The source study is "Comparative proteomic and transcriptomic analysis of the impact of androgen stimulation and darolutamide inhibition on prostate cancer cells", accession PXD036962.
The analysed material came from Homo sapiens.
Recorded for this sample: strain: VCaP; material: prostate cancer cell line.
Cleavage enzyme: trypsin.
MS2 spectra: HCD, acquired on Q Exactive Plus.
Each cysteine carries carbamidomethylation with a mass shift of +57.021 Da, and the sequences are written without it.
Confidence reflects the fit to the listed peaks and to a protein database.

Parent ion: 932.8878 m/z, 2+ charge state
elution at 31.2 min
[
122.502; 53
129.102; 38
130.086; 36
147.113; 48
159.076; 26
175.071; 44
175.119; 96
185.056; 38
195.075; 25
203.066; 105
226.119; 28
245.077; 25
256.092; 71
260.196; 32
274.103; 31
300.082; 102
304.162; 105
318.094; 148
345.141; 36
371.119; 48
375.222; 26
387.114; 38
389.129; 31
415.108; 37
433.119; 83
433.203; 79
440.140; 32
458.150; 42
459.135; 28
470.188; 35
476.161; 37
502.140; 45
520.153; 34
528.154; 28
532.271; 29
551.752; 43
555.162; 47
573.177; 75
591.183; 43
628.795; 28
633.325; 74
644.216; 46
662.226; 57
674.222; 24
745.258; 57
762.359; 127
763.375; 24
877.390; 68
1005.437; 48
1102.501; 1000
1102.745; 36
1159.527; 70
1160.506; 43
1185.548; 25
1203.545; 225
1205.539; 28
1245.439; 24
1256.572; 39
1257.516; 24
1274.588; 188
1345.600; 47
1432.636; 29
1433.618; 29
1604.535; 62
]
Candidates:
1. DSDDSAATPQDETVEER | near certain, 99%
Formula: C72H113N21O37
Matched intensity: 79%
Bond coverage: 15 of 16
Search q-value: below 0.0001
Organism: Homo sapiens
Order not fixed by the main ion series: D1-S2
Interpreted peaks: int(SA) (159.076), a2+ (175.071), y1+ (175.119), b2-H2O+ (185.056), b2+ (203.066), int(PQ) (226.119), int(DE) (245.077), int(DSA-H2O) (256.092), int(DSA) (274.103), b3-H2O+ (300.082), y2+ (304.162), b3+ (318.094), int(DSAA) (345.141), int(DDSA) (389.129), b4-H2O+ (415.108), b4+ (433.119), y3+ (433.203), int(PQDE) (470.188), b5-H2O+ (502.140), b5+ (520.153), y4+ (532.271), y9++ (551.752), b6-H2O+ (573.177), b6+ (591.183), y11-H2O++ (628.795), y5+ (633.325), b7-H2O+ (644.216), b7+ (662.226), b8-H2O+ (745.258), y6+ (762.359), y7+ (877.390), y8+ (1005.437), y9+ (1102.501), y10-H2O+ (1185.548), y10+ (1203.545), y11-H2O+ (1256.572), y11+ (1274.588), y12+ (1345.600), y13+ (1432.636)